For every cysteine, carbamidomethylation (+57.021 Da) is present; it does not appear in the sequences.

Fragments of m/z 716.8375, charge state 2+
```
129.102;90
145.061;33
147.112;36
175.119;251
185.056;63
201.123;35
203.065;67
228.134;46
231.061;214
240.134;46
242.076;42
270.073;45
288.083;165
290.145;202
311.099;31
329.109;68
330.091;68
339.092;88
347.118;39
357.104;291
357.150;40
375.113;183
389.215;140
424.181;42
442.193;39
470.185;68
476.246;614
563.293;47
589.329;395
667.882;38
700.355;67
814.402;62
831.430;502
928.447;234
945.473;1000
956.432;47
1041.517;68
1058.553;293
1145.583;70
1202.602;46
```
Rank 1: DDGSLNNQLSVDR
Est. probability: 0.99
Molecular formula: C56H93N19O25; Monoisotopic mass: 1431.6590 Da; Explained intensity: 86%; Bonds covered: 10 of 12; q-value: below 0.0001; Protein match: Delta-aminolevulinic acid dehydratase (SMACR_02703, A0A8S9A312); Protein positions: 214-226; Species: Sordaria macrospora; Measured neutral mass: 1431.660 Da; Order not shown by the fragments: N7-Q8
Labelled peaks: internal-GS 145.061 | y1 175.119 | internal-SL 201.123 | a2 203.065 | internal-LN 228.134 | b2 231.061 | b3-H2O 270.073 | b3 288.083 | y2 290.145 | a4 347.118 | b4-H2O 357.104 | internal-NNQ 357.150 | b4 375.113 | y3 389.215 | b5-H2O 470.185 | y4 476.246 | y5 589.329 | y6-NH3 700.355 | y7-NH3 814.402 | y7 831.430 | y8-NH3 928.447 | y8 945.473 | y9 1058.553 | y10 1145.583 | y11 1202.602

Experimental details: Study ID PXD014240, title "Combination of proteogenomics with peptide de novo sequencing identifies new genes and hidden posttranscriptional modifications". The origin of the sample is Sordaria macrospora. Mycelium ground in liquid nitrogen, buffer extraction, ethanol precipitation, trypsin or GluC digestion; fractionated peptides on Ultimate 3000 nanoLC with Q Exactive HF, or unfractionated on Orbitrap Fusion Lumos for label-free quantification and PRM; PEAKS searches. Sample details: strain: R19027 (wild type); genotype: wild type; genome: PRJNA391581; material: mycelium; time: 7 days; medium: BMM liquid medium; method: trypsin digestion, pH 8. The digest was prepared with trypsin.